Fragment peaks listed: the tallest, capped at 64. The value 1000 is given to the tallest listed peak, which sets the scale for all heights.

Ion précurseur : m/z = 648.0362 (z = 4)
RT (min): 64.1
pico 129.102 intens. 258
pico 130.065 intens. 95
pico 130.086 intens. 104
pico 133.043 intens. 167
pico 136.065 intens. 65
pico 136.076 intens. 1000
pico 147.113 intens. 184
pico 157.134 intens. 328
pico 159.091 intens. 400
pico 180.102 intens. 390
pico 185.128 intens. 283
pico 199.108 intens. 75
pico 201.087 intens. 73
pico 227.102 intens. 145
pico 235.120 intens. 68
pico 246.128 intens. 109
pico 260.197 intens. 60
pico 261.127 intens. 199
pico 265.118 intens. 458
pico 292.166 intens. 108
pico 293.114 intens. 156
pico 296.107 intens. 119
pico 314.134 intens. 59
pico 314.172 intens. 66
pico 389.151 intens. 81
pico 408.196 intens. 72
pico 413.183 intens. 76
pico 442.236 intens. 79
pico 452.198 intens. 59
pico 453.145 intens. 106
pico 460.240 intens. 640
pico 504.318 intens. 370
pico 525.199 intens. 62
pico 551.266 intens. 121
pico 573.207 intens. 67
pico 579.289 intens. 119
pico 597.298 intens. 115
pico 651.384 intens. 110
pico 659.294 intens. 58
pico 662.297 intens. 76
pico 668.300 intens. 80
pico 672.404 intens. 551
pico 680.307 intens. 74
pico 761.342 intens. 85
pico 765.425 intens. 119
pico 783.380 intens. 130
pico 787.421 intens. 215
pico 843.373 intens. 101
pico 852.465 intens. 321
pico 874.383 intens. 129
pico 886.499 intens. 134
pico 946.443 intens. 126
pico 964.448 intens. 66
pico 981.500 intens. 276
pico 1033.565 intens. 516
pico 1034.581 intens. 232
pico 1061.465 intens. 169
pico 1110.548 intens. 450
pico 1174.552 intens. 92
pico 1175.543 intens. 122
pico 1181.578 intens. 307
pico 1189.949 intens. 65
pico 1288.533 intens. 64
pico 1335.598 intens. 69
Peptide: YEC[+57.0215]YKVPEWC[+57.0215]LDYWHPSEK - 0.99
Elemental formula: C120H161N27O34S2; Theoretical neutral mass: 2588.1141 Da; Error: +0.6 ppm; Backbone bonds with an ion: 10 of 18; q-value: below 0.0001; Source protein: NADH dehydrogenase [ubiquinone] 1 beta subcomplex subunit 9 (Ndufb9, Q9CQJ8); Residues: 94-112; Taxon: Mus musculus
Peaks accounted for:
136.08  immonium Y
460.24  y(4)
265.12  a(2)
159.09  immonium W
129.10  y(1)-H2O
147.11  y(1)
1061.47  y(8)
133.04  immonium C(cam)
293.11  b(2)
783.38  y(6)
946.44  y(7)
551.27  int(C[+57.0215]YKV)
579.29  y(5)-H2O
597.30  y(5)
453.15  b(3)
130.09  y(1)-NH3
843.37  b(6)
1174.55  y(9)
389.15  int(C[+57.0215]LD)
413.18  b(6)-H2O²⁺
452.20  int(C[+57.0215]YK)
314.13  int(PSE)
Likely co-fragmented peptide: IAEESNFPFIK (2+, m/z 647.84): b(2) 185.13, y(2) 260.20, b(3) 314.17, y(4) 504.32, y(5) 651.38, y(6) 765.43, y(7) 852.47, y(8) 981.50, y(9) 1110.55, y(10) 1181.58

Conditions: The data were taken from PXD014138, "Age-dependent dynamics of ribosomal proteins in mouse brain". The sample comes from Mus musculus. Sample conditions: strain: CD-1 IGS. Digest: trypsin. The instrument used was Orbitrap Fusion.